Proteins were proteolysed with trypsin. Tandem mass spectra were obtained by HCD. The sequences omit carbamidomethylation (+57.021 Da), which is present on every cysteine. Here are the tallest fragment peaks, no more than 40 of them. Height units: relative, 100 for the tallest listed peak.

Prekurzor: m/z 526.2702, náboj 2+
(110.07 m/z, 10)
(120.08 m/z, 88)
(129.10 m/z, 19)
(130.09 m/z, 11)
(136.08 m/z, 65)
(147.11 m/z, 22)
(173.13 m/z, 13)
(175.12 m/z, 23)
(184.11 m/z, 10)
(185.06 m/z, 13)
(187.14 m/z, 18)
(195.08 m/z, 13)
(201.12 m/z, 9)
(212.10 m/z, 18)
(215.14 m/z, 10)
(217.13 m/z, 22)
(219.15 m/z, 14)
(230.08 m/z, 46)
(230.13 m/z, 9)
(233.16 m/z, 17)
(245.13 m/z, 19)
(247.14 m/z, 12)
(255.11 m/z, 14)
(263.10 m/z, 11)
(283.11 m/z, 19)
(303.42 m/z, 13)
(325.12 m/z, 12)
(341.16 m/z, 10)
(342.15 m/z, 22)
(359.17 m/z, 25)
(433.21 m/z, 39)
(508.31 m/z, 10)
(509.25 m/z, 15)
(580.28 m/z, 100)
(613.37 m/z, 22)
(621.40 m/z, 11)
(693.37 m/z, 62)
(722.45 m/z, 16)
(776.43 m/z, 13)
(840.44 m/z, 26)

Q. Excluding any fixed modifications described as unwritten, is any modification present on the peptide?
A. Modifications to report: none.

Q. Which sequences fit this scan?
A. NPFLFGSNR
Match confidence: 99%

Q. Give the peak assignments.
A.
imm(F)	120.08
y1	175.12
a2	184.11
b2-NH3	195.08
b2	212.10
PF-CO internal	217.13
PF internal	245.13
b3-H2O	341.16
b3-NH3	342.15
b3	359.17
y4	433.21
y5	580.28
y6	693.37
y7	840.44